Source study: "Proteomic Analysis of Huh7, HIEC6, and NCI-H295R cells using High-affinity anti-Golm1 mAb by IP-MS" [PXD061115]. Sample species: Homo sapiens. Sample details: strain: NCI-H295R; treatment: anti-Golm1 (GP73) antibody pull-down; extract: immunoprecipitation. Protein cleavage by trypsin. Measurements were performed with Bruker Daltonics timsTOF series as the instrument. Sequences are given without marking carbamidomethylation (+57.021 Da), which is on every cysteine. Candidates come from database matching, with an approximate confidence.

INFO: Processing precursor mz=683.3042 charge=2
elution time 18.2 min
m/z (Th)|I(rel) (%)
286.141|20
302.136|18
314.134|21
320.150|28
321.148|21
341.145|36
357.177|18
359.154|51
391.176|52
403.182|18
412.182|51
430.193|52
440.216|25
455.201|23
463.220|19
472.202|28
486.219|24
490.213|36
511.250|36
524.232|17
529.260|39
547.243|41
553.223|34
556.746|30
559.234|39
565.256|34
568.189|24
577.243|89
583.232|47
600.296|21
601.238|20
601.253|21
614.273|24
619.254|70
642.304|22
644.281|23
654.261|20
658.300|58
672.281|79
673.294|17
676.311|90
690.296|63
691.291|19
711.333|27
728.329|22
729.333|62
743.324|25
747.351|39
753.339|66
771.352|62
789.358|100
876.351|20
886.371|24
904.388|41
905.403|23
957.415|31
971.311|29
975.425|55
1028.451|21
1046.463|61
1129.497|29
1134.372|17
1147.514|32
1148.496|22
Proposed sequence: GETTTEAVDAATAE [99%]
Modifications: none | Chemical formula: C54H88N14O27 | Mass error: -0.4 ppm | Intensity explained: 57% | Cleavages seen: 8 of 13 | Taxon: Streptococcus sp. | Cleavage: one end was not made by the enzyme | Residues the ladder does not order: G1-T5, A13-E14
Interpreted peaks: 320.150 [y3] | 391.176 [y4] | 577.243 [y6] | 676.311 [y7] | 747.351 [y8] | 490.213 [b5] | 619.254 [b6] | 690.296 [b7] | 789.358 [b8] | 904.388 [b9] | 975.425 [b10] | 1046.463 [b11] | 1147.514 [b12] | 302.136 [y3-H2O] | 559.234 [y6-H2O] | 658.300 [y7-H2O] | 729.333 [y8-H2O] | 472.202 [b5-H2O] | 601.253 [b6-H2O] | 672.281 [b7-H2O] | 771.352 [b8-H2O] | 886.371 [b9-H2O] | 957.415 [b10-H2O] | 1028.451 [b11-H2O] | 1129.497 [b12-H2O] | 286.141 [int AVD] | 357.177 [int AVDA] | 359.154 [int DAAT] | 403.182 [int TTEA]